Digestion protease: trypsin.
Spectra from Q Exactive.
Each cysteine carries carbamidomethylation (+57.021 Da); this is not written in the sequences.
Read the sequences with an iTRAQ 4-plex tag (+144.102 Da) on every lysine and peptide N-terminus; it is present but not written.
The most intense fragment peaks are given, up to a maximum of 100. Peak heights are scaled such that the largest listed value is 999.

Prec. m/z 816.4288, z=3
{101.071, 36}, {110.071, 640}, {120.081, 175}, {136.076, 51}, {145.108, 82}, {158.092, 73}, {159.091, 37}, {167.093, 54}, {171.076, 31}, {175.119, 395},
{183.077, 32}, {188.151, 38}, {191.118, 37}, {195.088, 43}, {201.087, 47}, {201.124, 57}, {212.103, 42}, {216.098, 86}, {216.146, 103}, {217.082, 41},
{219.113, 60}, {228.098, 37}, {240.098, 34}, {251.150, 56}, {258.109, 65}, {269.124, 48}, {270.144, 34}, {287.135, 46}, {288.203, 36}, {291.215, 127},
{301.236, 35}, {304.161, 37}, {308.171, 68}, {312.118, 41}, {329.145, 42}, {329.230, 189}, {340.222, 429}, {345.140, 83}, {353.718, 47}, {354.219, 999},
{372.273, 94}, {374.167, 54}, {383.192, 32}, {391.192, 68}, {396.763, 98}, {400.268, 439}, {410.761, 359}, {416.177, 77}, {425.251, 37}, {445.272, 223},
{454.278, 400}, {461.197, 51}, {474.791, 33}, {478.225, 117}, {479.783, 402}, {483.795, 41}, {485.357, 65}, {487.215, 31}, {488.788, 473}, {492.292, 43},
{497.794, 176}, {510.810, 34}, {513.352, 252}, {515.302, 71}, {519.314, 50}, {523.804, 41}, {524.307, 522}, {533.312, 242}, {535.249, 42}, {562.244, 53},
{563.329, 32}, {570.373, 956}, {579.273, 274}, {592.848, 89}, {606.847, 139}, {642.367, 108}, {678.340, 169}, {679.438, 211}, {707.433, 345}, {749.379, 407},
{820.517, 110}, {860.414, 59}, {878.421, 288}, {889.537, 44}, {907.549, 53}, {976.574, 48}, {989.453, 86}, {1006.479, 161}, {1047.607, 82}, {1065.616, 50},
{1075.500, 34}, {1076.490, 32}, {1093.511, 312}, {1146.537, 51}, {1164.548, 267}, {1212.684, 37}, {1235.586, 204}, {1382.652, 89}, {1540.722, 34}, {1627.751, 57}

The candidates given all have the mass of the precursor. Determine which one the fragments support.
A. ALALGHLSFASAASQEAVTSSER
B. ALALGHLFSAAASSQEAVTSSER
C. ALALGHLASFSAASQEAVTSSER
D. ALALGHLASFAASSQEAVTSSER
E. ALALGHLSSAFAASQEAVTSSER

Answer: E (ALALGHLSSAFAASQEAVTSSER). Count of matched b and y ions: 29 for A, 21 for B, 26 for C, 21 for D and 32 for E.

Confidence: very high, 99%
Assignments: y1 at 175.119 | y2 at 304.161 | y3 at 391.192 | y4 at 478.225 | y5 at 579.273 | y6 at 678.340 | y7 at 749.379 | y8 at 878.421 | y9 at 1006.479 | y10 at 1093.511 | y11 at 1164.548 | y12 at 1235.586 | y13 at 1382.652 | y15 at 1540.722 | y16 at 1627.751 | b1 at 216.146 | b2 at 329.230 | b3 at 400.268 | b4 at 513.352 | b5 at 570.373 | b6 at 707.433 | b6²⁺ at 354.219 | b7 at 820.517 | b7²⁺ at 410.761 | b8 at 907.549 | b8²⁺ at 454.278 | b9²⁺ at 497.794 | b10 at 1065.616 | b10²⁺ at 533.312 | b11 at 1212.684 | b11²⁺ at 606.847 | b12²⁺ at 642.367 | y1-NH3 at 158.092 | y2-NH3 at 287.135 | y3-NH3 at 374.167 | y4-NH3 at 461.197 | y5-NH3 at 562.244 | y8-H2O at 860.414 | y9-NH3 at 989.453 | y10-H2O at 1075.500 | y10-NH3 at 1076.490 | y11-H2O at 1146.537 | b8-H2O at 889.537 | b8-H2O²⁺ at 445.272 | b9-H2O at 976.574 | b9-H2O²⁺ at 488.788 | b10-H2O at 1047.607 | b10-H2O²⁺ at 524.307 | a1 at 188.151 | a2 at 301.236 | a3 at 372.273 | a4 at 485.357 | a6 at 679.438 | internal-GH-CO at 167.093 | internal-EA-H2O at 183.077 | internal-AF-CO at 191.118 | internal-GH at 195.088 | internal-EA at 201.087 | internal-LS at 201.124 | internal-SQ at 216.098 | internal-SE at 217.082 | internal-AF at 219.113 | internal-QE-H2O at 240.098 | internal-HL at 251.150 | internal-QE at 258.109 | internal-LGH at 308.171 | internal-QEA at 329.145 | internal-SQE at 345.140 | internal-ASQE at 416.177 | imm. Q at 101.071 | imm. H at 110.071 | imm. F at 120.081 | intact tag at 145.108